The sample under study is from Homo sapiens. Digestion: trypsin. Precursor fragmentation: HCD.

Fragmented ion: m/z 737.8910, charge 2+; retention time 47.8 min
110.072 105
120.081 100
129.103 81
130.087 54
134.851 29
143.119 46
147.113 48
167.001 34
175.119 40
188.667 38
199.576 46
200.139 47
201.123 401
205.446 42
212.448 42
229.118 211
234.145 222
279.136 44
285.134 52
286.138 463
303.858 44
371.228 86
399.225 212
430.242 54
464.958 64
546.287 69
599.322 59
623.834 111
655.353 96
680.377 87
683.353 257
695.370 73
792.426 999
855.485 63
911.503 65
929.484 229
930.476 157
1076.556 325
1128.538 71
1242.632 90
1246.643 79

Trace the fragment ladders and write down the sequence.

The uncharged mass of the precursor at m/z 737.8910 (2+) is 1473.767 Da.

We read the y series from the C-terminus, starting from water plus a proton (19.018):
y1 147.113: +128.095 = K
y2 234.145: +87.032 = S
y 695.370: +461.225 = a gap of unknown composition
y 792.426: +97.056 = P
y 929.484: +137.058 = H
y 1076.556: +147.072 = F
y 1246.643: +170.087 = perhaps A + V, or G + L/I (order unknown)
What is left from the last y ion to MH+: 228.13 = a gap of unknown composition

With a proton (1.007) as the starting point, the b ladder from the N-terminus reads:
b2 229.118: +228.111 = perhaps D + L/I, or E + V, or M + P (order unknown)
b3 286.138: +57.020 = G
b4 399.225: +113.087 = L/I
b5 546.287: +147.062 = F
b6 683.353: +137.066 = H
b 1128.538: +445.185 = a gap of unknown composition
Delta (MH+ - H2O - last b): 328.23 = a gap of unknown composition

From b 1128.538, y 695.370 and the neutral mass: 348.13 = a gap of unknown composition
From b 1128.538, y 234.145 and the neutral mass: 113.10 = L/I

That gives (228.111 Da)GLFHP(348.13 Da)LSK; these steps do not settle the rest. Mass does not tell L from I, so L stands for either.

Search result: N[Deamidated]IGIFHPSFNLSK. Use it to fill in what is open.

228.111: N[Deamidated]I, 228.111 by calculation
348.13: SFN, 348.143 by calculation
Its calculated mass is 1473.762 Da, and the precursor gives 1473.767.

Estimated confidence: 99%
Peak labels: 147.11 -> y1, 234.15 -> y2, 695.37 -> y6, 792.43 -> y7, 929.48 -> y8, 1076.56 -> y9, 1246.64 -> y11, 623.83 -> y11^2, 680.38 -> y12^2, 229.12 -> b2, 286.14 -> b3, 399.23 -> b4, 546.29 -> b5, 683.35 -> b6, 1128.54 -> b10, 129.10 -> y1-18, 130.09 -> y1-17, 201.12 -> a2, 371.23 -> a4, 655.35 -> a6, 285.13 -> int(FH), 110.07 -> H immonium, 120.08 -> F immonium